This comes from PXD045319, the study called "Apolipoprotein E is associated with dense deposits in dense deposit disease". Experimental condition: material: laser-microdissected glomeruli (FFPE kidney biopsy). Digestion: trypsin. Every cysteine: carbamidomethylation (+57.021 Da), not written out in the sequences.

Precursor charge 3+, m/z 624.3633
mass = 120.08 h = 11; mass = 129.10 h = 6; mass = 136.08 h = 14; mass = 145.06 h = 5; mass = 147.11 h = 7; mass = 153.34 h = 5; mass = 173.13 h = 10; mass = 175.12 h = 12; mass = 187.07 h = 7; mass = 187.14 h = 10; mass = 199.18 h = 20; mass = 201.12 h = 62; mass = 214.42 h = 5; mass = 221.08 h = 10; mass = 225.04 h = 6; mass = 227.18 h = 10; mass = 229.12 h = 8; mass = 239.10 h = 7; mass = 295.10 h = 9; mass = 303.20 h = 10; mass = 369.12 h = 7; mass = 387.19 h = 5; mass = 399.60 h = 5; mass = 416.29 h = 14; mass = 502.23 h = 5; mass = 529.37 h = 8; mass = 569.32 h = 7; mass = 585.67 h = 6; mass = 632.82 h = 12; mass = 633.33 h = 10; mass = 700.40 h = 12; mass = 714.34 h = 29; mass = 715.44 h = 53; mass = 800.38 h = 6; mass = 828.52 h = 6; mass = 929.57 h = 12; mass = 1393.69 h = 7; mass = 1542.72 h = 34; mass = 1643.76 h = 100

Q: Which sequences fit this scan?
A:
- ILSISADIETIGEILK(+27.99)K	90%

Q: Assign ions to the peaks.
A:
* 715.44 = y6+
* 199.18 = a2+
* 416.29 = y3+
* 700.40 = b7+
* 929.57 = y8+
* 303.20 = y2+
* 227.18 = b2+
* 529.37 = y4+
* 147.11 = y1+
* 828.52 = y7+
* 129.10 = y1-H2O+
* 387.19 = internal-ISAD

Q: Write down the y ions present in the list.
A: y1, y2, y3, y4, y6, y7 and y8.